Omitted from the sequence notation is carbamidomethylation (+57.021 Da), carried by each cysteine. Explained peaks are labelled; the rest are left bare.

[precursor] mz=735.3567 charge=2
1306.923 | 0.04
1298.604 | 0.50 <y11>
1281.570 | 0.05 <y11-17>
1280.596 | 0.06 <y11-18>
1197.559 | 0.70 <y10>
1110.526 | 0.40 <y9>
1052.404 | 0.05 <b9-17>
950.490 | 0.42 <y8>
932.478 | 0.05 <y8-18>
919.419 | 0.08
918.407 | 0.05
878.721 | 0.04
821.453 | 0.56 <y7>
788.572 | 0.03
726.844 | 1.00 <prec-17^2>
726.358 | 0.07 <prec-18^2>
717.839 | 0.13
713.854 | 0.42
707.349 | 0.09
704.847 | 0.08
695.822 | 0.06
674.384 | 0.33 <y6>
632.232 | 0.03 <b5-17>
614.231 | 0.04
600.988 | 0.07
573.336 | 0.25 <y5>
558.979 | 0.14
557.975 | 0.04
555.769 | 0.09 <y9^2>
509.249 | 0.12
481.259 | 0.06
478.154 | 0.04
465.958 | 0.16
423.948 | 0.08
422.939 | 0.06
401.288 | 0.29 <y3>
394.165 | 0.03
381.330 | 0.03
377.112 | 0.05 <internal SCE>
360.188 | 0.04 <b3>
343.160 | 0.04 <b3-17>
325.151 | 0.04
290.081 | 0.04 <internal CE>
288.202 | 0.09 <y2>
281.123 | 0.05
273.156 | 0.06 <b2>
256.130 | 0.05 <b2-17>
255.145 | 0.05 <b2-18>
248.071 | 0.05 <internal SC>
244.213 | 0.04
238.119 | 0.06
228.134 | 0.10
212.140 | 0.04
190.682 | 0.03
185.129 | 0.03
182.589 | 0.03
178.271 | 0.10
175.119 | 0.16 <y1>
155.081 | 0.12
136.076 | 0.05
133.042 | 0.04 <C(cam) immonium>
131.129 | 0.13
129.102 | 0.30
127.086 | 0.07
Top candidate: (+43.01)-KTSCEFTGDILR
Probability correct: 0.70
Other contenders: K(+43.01)TSCEFTGDILR (0.20)
The doubt is over which residue is modified.
Protein's organism: Mus musculus

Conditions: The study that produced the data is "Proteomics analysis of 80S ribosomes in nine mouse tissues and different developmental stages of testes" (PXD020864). The sample under study is from Mus musculus. Sample conditions: material: brain; time: adult; extract: 80S ribosome (monosome) proteins. The protease here was trypsin. Measured on Orbitrap Fusion Lumos (HCD).